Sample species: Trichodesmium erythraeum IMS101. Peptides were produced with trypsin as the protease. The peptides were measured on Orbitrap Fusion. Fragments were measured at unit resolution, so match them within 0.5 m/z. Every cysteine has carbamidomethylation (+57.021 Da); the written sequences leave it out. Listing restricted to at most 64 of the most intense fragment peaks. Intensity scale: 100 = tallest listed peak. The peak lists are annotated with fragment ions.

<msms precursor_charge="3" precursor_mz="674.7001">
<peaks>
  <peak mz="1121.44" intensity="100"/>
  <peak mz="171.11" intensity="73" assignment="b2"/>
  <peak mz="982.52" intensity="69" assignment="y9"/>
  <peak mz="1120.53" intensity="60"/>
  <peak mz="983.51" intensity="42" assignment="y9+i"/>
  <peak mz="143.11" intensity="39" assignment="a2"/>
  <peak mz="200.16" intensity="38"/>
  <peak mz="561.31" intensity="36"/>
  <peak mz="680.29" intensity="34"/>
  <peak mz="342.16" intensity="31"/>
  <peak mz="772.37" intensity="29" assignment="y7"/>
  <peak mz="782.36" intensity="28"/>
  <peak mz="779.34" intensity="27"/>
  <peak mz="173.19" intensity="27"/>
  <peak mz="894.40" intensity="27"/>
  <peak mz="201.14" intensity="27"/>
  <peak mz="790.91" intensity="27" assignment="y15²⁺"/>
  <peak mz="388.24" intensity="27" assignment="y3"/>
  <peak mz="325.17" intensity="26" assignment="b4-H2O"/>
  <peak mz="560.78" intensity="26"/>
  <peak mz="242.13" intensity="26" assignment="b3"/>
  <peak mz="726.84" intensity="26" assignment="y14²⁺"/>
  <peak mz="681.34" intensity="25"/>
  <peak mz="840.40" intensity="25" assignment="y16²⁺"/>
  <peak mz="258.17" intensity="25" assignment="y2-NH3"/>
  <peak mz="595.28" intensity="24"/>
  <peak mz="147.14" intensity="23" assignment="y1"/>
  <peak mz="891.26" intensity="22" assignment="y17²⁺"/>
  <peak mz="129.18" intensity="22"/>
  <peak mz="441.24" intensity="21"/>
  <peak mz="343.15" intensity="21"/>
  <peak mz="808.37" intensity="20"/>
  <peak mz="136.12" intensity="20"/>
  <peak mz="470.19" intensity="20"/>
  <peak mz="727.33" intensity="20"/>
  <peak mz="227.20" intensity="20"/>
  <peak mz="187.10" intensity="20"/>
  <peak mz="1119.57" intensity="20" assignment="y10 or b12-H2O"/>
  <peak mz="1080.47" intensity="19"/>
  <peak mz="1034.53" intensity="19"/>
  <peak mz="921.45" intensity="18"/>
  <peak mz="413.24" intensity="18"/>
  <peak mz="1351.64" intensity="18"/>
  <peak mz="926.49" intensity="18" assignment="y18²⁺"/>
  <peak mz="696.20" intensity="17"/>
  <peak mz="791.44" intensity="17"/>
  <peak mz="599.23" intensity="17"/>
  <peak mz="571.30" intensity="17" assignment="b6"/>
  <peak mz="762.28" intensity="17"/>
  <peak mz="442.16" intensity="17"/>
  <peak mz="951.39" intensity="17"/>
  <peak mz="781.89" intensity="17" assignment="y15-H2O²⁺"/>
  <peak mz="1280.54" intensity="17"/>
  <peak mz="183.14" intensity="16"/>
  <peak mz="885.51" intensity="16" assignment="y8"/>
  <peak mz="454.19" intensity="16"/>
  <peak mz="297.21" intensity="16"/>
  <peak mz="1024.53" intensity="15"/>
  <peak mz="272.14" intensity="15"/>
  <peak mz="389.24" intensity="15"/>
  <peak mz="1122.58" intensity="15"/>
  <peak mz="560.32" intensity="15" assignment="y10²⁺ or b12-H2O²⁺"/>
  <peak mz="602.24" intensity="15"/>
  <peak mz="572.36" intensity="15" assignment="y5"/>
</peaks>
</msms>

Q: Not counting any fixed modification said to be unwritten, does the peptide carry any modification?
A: Nope.

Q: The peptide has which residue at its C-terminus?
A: K (lysine).

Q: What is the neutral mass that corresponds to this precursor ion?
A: Take the m/z, subtract 1.00728, multiply what remains by 3, and you get 2021.078 Da.

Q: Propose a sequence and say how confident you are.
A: VAATVESGTSHPLAEAILQK
Conf.: 99%

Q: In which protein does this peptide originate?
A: Heavy metal translocating P-type ATPase (Tery_1562, Q115I2), residues 493 to 512.

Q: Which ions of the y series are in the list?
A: y1, y3, y5, y7, y8, y9, y14, y15, y16, y17 and y18.

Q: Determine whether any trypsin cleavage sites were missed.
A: Missed cleavages: none.